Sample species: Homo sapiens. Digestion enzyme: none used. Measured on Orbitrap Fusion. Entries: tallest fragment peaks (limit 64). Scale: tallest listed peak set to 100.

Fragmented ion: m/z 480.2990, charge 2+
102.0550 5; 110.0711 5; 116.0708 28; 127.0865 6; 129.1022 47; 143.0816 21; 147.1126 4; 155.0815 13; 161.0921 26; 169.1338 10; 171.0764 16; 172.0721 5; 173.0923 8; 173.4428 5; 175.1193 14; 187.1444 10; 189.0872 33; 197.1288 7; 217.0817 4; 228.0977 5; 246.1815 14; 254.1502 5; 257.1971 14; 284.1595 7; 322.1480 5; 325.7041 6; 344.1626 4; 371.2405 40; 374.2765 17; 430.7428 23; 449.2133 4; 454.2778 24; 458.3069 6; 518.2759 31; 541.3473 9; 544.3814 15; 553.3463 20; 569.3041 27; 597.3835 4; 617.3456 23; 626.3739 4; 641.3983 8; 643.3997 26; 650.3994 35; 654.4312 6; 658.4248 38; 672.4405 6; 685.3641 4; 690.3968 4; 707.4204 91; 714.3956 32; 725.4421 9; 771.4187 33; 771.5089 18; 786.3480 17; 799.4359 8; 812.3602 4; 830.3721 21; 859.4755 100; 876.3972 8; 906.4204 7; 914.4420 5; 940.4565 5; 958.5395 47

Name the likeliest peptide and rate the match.
1. STINGIKKV, 99%

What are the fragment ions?
246.1815 = y2, 374.2765 = y3, 544.3814 = y5, 658.4248 = y6, 771.5089 = y7, 189.0872 = b2, 641.3983 = y6-NH3, 171.0764 = b2-H2O, 284.1595 = b3-H2O, 161.0921 = a2

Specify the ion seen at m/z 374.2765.
m/z 374.2765 is identified as y3, representing the last 3 residues (KKV), charge 1+.

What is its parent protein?
Unconventional myosin-Vb (MYO5B, Q9ULV0), residues 1527 to 1535.